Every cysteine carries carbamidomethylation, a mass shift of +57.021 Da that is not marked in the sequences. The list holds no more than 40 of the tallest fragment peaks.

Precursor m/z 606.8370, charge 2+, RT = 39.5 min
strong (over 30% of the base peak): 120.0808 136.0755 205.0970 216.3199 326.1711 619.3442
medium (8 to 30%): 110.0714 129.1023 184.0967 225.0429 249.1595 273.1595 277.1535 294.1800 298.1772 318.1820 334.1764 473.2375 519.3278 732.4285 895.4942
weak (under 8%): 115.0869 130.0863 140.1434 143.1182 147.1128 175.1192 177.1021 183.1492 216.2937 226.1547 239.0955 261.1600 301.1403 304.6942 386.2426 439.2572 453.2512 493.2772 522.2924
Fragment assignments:
m/z 147.1128: y1
m/z 294.1800: y2
m/z 522.2924: y3
m/z 619.3442: y4
m/z 732.4285: y5
m/z 895.4942: y6
m/z 205.0970: b2
m/z 318.1820: b3
m/z 129.1023: y1-H2O
m/z 130.0863: y1-NH3
m/z 277.1535: y2-NH3
m/z 177.1021: a2
m/z 298.1772: int(PK[Succinyl]-CO)
m/z 326.1711: int(PK[Succinyl])
m/z 334.1764: int(GLY)
m/z 439.2572: int(LPK[Succinyl])
m/z 473.2375: int(PK[Succinyl]F)
m/z 120.0808: F immonium
m/z 136.0755: Y immonium
Rank 1: FGLYLPK[Succinyl]FK (0.99)
Precursor error: +0.3 ppm | Matched intensity: 69% | Bonds covered: 7 of 8 | Order not shown by the fragments: F1-G2

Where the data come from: organism=Mus musculus. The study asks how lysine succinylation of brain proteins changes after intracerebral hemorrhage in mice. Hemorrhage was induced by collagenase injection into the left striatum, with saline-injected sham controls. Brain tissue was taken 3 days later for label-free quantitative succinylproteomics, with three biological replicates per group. The sample: strain: C57BL/6; material: brain tissue; treatment: sham (saline injection); time: 3 days after surgery; extract: succinyllysine-enriched peptides. Protein cleavage by trypsin. The instrument in this experiment was Q Exactive HF; ions were fragmented by HCD.